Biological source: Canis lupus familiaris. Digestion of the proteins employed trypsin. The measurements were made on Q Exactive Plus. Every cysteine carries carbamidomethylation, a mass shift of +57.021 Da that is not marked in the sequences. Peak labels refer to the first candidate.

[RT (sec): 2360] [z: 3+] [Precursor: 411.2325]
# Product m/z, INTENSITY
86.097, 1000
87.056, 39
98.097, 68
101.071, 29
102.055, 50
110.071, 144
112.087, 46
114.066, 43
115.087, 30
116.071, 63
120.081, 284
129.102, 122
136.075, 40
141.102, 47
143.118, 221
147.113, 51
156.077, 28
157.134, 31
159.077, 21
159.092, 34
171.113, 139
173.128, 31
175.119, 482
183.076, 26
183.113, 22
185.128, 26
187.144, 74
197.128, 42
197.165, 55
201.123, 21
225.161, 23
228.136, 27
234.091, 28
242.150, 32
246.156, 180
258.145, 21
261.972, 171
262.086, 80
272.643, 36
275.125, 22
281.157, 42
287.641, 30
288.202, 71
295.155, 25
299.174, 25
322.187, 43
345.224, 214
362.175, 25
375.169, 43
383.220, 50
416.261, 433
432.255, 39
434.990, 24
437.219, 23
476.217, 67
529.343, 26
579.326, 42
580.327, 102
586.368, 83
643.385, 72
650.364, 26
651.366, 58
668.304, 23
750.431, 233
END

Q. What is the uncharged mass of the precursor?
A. 1230.676 Da = 3 × (m/z − 1.00728).

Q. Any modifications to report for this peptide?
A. Yes, namely oxidation on M3.

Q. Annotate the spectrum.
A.
y1 +R 175.119
y2 +A 246.156
y3 +V 345.224
y4 +A 416.261
y5 +L 529.343
y6 +G 586.368
y7 +G 643.385
b3 +TLM[Oxidation] 362.175
b4 +N 476.217
b2-H2O 197.128
a2 187.144
LG-CO internal 143.118
LA-CO internal 157.134
LG internal 171.113
LA internal 185.128
NL internal 228.136
M[Oxidation]N-CO internal 234.091
GLA internal 242.150
M[Oxidation]N internal 262.086
LM[Oxidation]N internal 375.169
imm(L/I) 86.097
imm(N) 87.056
imm(R-NH3) 112.087

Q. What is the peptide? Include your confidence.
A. TLM[Oxidation]NLGGLAVAR
Chance of being right: 99%

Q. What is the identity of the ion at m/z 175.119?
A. mz=175.119; ion=y1; description=the last residue (R), charge 1+

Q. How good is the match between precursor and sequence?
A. With a calculated m/z of 411.2324, the error comes to +0.2 ppm.